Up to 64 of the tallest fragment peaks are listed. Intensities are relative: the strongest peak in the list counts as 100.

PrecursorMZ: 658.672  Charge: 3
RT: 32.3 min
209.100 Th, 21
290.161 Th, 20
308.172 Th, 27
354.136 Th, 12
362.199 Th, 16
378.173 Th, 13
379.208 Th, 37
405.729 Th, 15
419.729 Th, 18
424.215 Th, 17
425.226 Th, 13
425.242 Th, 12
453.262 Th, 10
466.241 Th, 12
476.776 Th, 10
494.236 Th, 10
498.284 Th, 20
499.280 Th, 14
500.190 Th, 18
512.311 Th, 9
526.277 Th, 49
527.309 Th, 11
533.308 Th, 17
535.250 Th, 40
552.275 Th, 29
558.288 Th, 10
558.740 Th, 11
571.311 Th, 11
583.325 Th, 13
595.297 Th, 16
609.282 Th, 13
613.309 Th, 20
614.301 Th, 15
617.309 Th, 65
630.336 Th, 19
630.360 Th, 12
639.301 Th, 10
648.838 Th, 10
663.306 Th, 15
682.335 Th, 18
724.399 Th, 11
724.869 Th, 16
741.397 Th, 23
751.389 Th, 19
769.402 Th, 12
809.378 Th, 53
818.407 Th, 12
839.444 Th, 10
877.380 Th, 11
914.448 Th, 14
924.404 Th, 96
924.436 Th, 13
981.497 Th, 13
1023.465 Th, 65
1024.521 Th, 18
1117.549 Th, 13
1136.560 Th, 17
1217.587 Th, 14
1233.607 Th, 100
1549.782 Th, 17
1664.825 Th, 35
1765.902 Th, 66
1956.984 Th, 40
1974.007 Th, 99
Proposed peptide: HAVAFSKPLVDEQQNYK (99%)
Mods: none
Molecular formula: C89H136N24O27
Theoretical neutral mass: 1973.0007 Da
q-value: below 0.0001
Precursor neutral mass: 1972.994 Da
Order not shown by the fragments: H1-A2, E12-Q13
Marked peaks:
ion	m/z
y10	1233.607
precursor	1974.007
y7	924.404
y15	1765.902
y10++	617.309
y8	1023.465
y6	809.378
b5	526.277
y4-NH3	535.250
b4	379.208
b15	1664.825
y4	552.275
b3	308.172
b7	741.397
b2	209.100
b3-H2O	290.161
a5	498.284
b6	613.309
int PLVDEQ	682.335
b8++	419.729
y9	1136.560
y3	424.215
b6-H2O	595.297
y12++	724.869
b7-H2O++	362.199
y5-NH3	663.306
b16++	914.448
b11++	583.325

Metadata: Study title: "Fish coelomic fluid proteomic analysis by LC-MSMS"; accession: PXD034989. The sample was digested using trypsin. The mass spectrometer was timsTOF Pro.